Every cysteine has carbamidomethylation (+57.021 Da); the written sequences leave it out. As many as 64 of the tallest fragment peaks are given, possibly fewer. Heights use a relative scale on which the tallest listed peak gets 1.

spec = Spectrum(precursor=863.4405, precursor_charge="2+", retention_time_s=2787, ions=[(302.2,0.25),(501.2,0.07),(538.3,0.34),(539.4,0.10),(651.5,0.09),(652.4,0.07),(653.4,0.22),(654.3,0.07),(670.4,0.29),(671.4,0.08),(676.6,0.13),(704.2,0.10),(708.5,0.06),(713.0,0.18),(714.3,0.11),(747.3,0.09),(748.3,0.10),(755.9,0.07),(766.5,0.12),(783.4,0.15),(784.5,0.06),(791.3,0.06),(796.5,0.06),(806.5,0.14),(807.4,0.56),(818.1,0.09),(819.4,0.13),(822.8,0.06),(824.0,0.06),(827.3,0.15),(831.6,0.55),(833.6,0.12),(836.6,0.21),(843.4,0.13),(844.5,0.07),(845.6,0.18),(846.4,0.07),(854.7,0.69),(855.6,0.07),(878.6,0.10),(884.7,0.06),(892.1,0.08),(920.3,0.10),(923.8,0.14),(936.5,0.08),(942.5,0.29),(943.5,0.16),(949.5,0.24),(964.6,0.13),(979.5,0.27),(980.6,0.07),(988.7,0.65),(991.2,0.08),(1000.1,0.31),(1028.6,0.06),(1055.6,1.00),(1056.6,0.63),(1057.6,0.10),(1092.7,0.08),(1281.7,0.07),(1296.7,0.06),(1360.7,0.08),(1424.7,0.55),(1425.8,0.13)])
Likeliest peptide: IPAKQGLQGAQM[Oxidation]GQPW
Confidence: very high, 99%
Formula: C76H120N22O22S
Precursor mass error: -0.2 ppm
Intensity explained: 30%
Bonds covered: 8 of 15
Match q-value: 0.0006
Protein's organism: Homo sapiens
Stretches of unproven order: P2-Q5, G6-L7, G9-A10, M12-G13, P15-W16
Annotated peaks:
302.2	y2
538.3	b5
539.4	b5 13C
708.5	b7
713.0	b14++
807.4	y15++
819.4	b8-NH3
836.6	b8
854.7	precursor-H2O++
964.6	b10
1092.7	b11
1296.7	b13
1424.7	b14
1425.8	b14 13C

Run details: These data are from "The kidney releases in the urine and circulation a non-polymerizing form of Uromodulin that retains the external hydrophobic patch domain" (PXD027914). The origin of the sample is Homo sapiens. The sample: method: Orbitrap Fusion Lumos, chymotrypsin digest, CID. Protein digestion was performed with chymotrypsin. Fragmentation was done with CID. The fragment scans are low resolution (about ±0.5 m/z).